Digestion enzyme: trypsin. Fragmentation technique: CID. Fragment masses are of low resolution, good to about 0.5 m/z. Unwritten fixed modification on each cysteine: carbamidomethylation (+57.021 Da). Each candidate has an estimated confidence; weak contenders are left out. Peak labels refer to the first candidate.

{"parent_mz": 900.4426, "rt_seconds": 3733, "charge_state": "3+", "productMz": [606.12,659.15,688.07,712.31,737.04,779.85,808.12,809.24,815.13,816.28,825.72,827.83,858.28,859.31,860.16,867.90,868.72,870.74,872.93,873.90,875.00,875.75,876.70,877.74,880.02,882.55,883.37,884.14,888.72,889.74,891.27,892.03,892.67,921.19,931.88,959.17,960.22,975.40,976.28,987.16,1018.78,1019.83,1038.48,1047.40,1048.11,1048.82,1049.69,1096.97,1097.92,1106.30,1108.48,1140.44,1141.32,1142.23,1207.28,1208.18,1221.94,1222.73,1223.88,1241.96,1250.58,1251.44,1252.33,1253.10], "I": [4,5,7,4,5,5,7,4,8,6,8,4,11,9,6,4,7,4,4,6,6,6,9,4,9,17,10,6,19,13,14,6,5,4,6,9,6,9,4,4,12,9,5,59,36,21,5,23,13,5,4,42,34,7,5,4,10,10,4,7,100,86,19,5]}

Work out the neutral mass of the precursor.
The value is 2698.306 Da, the product of (m/z − 1.00728) and 3.

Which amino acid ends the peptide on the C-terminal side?
It is lysine (K).

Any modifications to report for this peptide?
Yes, record oxidation on M23.

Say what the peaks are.
825.72 y14++, 975.40 y17++, 1047.40 y19++, 1096.97 y20++, 1140.44 y21++, 1221.94 y22++, 815.13 y22+++, 1250.58 y23++

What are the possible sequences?
1. AQGYSVGSSLVEEDKLDLANSLM(+15.99)EK (prob. 99%)

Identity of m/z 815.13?
That's y22+++ at m/z 815.13, in other words the last 22 residues (YSVGSSLVEEDKLDLANSLMEK), charge 3+.